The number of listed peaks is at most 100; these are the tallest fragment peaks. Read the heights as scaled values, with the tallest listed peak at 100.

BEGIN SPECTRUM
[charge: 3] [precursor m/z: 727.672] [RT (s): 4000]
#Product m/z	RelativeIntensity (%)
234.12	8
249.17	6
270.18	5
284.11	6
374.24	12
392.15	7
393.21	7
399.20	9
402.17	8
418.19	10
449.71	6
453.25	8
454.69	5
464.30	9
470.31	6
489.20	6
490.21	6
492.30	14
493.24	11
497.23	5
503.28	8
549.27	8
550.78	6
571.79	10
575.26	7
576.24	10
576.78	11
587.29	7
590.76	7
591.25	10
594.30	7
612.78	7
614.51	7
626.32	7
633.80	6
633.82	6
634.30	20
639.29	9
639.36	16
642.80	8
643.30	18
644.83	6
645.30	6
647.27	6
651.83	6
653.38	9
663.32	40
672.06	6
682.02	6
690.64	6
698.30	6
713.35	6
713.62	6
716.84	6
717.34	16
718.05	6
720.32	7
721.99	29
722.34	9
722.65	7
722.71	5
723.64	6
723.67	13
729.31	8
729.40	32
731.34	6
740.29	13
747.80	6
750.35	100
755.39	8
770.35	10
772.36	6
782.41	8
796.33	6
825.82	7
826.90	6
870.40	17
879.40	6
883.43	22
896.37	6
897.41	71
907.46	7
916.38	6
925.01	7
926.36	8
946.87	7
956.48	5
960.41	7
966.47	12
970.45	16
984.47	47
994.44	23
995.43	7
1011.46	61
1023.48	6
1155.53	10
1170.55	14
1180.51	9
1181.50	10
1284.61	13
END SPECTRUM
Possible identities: {"LLQHFDETWNFSC(+57.02)ENLK": 0.99}
PTMs: carbamidomethylation on C13 | Formula: C98H141N25O30S | Calculated monoisotopic mass: 2179.9997 Da | Share of listed intensity explained: 50% | Measured neutral mass: 2179.994 Da | Residues whose order the peaks leave open: L1-H4, D6-E7, N15-K17
Peak annotations: 374.24 [y3 +NLK]; 503.28 [y4 +E]; 663.32 [y5 +C(+57.02)]; 750.35 [y6 +S]; 897.41 [y7 +F]; 1011.46 [y8 +N]; 492.30 [b4]; 639.36 [b5 +F]; 883.43 [b7 +DE]; 984.47 [b8 +T]; 1170.55 [b9 +W]; 1284.61 [b10 +N]; 642.80 [b10(2+)]; 645.30 [y5-H2O]; 879.40 [y7-H2O]; 994.44 [y8-NH3]; 497.23 [y8-H2O(2+)]; 1180.51 [y9-NH3]; 590.76 [y9-NH3(2+)]; 966.47 [b8-H2O]; 576.78 [b9-H2O(2+)]; 633.80 [b10-H2O(2+)]; 634.30 [b10-NH3(2+)]; 956.48 [a8]; 721.99 [precursor-NH3(3+)]; 402.17 [internal TWN]; 1181.50 [y9-NH3+i]

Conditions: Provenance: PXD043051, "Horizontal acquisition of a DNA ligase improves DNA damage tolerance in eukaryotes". Material from Adineta vaga was analysed. Recorded for this sample: material: whole animal soluble protein extract. The peptides come from proteins digested with trypsin. Spectra from timsTOF Pro.